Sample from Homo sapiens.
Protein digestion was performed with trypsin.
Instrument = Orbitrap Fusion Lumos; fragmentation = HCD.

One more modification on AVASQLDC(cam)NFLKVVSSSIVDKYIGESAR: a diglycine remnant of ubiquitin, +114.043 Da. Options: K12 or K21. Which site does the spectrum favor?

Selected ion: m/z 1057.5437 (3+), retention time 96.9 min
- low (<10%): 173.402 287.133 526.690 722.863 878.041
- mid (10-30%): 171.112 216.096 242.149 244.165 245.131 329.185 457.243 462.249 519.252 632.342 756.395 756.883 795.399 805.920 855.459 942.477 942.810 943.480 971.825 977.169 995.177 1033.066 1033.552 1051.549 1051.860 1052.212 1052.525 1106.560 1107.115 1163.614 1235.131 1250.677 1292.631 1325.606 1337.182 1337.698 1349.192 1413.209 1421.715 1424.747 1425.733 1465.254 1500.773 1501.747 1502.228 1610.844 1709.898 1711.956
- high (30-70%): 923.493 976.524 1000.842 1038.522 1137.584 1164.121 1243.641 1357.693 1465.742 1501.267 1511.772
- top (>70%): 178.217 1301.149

For y8 at 923.493, y10 at 1137.584 and y14 at 1511.772, K12 gives a match and placement on K21 gives none. Site = K12; peptide = AVASQLDC(cam)NFLK(gg)VVSSSIVDKYIGESAR.

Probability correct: 99%
Annotation: 519.252: y5, 632.342: y6, 795.399: y7, 923.493: y8, 462.249: y8++, 1038.522: y9, 1137.584: y10, 1250.677: y11, 1337.698: y12, 1424.747: y13, 1511.772: y14, 756.395: y14++, 1610.844: y15, 805.920: y15++, 1709.898: y16, 855.459: y16++, 976.524: y17++, 1033.066: y18++, 1163.614: y20++, 1243.641: y21++, 1301.149: y22++, 1357.693: y23++, 1421.715: y24++, 1465.254: y25++, 1500.773: y26++, 1000.842: y26+++, 171.112: b2, 242.149: b3, 329.185: b4, 457.243: b5, 1235.131: y21-NH3++, 1292.631: y22-NH3++, 1349.192: y23-NH3++, 1413.209: y24-NH3++, 1051.549: prec-H2O+++, 1051.860: prec-NH3+++, 216.096: int. SQ, 287.133: int. ASQ, 1164.121: y20++ iso1, 1501.267: y26++ iso1